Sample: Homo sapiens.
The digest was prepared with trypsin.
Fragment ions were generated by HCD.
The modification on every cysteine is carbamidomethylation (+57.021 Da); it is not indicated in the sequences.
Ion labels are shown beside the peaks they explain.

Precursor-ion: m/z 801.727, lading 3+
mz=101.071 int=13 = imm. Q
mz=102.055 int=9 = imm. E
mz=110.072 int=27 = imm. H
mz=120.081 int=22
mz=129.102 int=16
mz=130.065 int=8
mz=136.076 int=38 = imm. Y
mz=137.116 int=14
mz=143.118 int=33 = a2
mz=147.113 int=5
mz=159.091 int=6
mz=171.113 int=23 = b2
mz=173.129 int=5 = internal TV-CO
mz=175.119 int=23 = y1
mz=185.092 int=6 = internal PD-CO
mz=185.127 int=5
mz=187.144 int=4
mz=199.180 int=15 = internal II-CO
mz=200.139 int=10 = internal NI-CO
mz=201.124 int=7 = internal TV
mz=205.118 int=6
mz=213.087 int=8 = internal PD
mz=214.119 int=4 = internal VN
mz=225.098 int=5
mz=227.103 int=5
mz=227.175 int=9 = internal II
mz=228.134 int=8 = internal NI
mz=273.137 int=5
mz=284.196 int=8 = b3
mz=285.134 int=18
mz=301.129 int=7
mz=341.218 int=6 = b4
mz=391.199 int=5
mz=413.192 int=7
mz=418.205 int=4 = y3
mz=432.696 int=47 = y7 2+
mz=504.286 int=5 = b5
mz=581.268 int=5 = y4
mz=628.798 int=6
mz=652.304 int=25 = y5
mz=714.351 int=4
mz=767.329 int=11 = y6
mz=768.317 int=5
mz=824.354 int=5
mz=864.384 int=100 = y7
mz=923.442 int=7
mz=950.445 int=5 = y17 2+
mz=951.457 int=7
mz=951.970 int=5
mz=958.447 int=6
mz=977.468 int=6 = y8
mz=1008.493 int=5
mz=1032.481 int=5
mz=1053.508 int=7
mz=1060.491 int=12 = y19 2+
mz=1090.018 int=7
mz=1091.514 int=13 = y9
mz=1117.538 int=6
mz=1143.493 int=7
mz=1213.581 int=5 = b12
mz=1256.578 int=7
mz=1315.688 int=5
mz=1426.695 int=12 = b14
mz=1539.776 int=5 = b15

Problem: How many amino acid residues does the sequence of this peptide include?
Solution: Its length is 22 residues.

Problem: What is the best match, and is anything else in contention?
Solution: GIIGYVGEHGETVNIPDAYQDR
ID confidence: 99%

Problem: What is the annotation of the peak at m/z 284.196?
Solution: m/z 284.196 is labelled b3, which refers to the first 3 residues (GII), charge 1+.

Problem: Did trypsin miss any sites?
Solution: No, none.